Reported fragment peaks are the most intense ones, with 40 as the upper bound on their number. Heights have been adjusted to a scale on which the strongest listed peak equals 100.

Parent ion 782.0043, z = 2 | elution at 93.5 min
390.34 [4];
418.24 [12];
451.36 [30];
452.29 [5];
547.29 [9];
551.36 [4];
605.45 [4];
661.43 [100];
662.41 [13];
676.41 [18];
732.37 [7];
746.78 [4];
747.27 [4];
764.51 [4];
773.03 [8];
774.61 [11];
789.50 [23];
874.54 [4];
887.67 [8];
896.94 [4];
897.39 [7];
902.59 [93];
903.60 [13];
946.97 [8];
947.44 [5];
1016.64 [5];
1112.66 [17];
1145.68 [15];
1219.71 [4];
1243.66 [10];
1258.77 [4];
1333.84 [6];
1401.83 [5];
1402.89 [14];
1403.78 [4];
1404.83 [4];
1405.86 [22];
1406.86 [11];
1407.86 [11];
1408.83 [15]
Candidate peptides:
- [TMTpro]-IEELLPIK[TMTpro]	near certain, 99%
Modified residues: a TMTpro tag on the N-terminus and a TMTpro tag on K8; Elemental formula: C61[13C]14H129N11[15N]4O19; Theoretical neutral mass: 1561.9940 Da; Precursor mass error: +0.0 ppm; Explained intensity: 71%; Bonds covered: 6 of 7; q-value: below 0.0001; Protein match: DNA ligase (ligA, A0A291QFV7); Protein positions: 492-499; Species: Streptomyces formicae; Residues the ladder does not order: P6-I7
Matched peaks: 390.34 a1; 418.24 b1; 451.36 y1; 452.29 y1 isotope; 547.29 b2; 661.43 y3; 662.41 y3 isotope; 676.41 b3; 773.03 precursor-H2O^2; 774.61 y4; 789.50 b4; 874.54 a5; 887.67 y5; 902.59 b5; 903.60 b5 isotope; 1016.64 y6; 1112.66 b7; 1145.68 y7

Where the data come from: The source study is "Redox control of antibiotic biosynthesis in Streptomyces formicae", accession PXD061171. The sample was sourced from Streptomyces formicae. Sample conditions: material: whole-cell biomass; medium: SFM agar; time: 5 days growth. Proteins were cut into peptides with trypsin. Fragmentation: CID; instrument: Orbitrap Eclipse. Expect fragment mass errors of up to 0.5 m/z.